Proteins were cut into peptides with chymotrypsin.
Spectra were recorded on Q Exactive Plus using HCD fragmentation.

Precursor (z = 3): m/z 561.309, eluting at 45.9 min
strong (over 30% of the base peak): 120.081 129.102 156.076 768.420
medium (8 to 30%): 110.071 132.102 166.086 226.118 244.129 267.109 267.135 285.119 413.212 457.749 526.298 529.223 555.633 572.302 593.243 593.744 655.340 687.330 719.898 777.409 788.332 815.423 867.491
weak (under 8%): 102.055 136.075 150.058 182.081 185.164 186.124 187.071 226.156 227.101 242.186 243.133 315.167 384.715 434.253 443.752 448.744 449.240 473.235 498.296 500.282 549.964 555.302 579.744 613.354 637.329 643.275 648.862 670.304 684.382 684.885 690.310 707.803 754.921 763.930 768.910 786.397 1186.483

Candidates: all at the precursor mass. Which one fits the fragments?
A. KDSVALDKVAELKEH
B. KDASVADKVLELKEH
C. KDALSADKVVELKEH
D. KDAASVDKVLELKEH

Which one? D, KDAASVDKVLELKEH. Matches among the b and y ions: 10 for A, 20 for B, 11 for C and 22 for D.

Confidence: firm, 99%
Peak assignments: 102.055 [imm. E] | 110.071 [imm. H] | 156.076 [y(1)] | 187.071 [int(DA)] | 226.118 [b(2)-H2O] | 227.101 [b(2)-NH3] | 242.186 [int(LK)] | 243.133 [int(LE)] | 244.129 [b(2)] | 267.109 [y(2)-H2O] | 285.119 [y(2)] | 315.167 [b(3)] | 384.715 [y(6)²⁺] | 413.212 [y(3)] | 434.253 [y(7)²⁺] | 448.744 [b(9)-H2O²⁺] | 449.240 [b(9)-NH3²⁺] | 457.749 [b(9)²⁺] | 473.235 [b(5)] | 498.296 [y(8)²⁺] | 526.298 [y(4)] | 555.302 [prec-H2O³⁺] | 555.633 [prec-NH3³⁺] | 572.302 [b(6)] | 637.329 [y(5)-H2O] | 648.862 [y(11)²⁺] | 655.340 [y(5)] | 670.304 [b(7)-NH3] | 684.382 [y(12)²⁺] | 684.885 [y(12)²⁺+i] | 687.330 [b(7)] | 719.898 [y(13)²⁺] | 754.921 [b(14)-H2O²⁺] | 763.930 [b(14)²⁺] | 768.420 [y(6)] | 777.409 [y(14)²⁺] | 815.423 [b(8)] | 867.491 [y(7)]